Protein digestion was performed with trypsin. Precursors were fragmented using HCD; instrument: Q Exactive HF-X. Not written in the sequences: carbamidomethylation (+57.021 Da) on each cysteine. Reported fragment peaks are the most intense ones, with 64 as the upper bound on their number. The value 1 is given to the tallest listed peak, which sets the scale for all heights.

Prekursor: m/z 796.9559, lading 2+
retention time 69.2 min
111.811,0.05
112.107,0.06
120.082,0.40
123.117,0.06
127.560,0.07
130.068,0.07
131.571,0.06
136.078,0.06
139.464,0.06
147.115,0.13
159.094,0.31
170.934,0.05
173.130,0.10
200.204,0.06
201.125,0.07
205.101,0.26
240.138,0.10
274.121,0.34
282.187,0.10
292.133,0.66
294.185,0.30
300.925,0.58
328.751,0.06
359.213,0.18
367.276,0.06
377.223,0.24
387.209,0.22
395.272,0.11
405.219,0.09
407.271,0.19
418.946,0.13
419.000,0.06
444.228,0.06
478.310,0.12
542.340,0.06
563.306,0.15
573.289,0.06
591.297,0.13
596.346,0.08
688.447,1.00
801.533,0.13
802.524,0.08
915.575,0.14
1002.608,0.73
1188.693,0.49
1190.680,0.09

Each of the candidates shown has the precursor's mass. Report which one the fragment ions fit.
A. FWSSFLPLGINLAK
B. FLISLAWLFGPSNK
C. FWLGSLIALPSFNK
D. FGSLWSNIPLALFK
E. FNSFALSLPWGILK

D = FGSLWSNIPLALFK. Matching b and y ions: 1 for A, 1 for B, 3 for C, 13 for D and 1 for E.

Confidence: 99%
Peak assignments:
120.082  F immonium
147.115  y1
159.094  W immonium
173.130  int(SL-CO)
201.125  int(SL)
205.101  b2
274.121  b3-H2O
282.187  int(PLA)
292.133  b3
294.185  y2
377.223  a4
387.209  b4-H2O
395.272  int(IPLA)
405.219  b4
407.271  y3
444.228  int(GSLW)
478.310  y4
542.340  int(PLALF)
563.306  a5
573.289  b5-H2O
591.297  b5
688.447  y6
801.533  y7
915.575  y8
1002.608  y9
1188.693  y10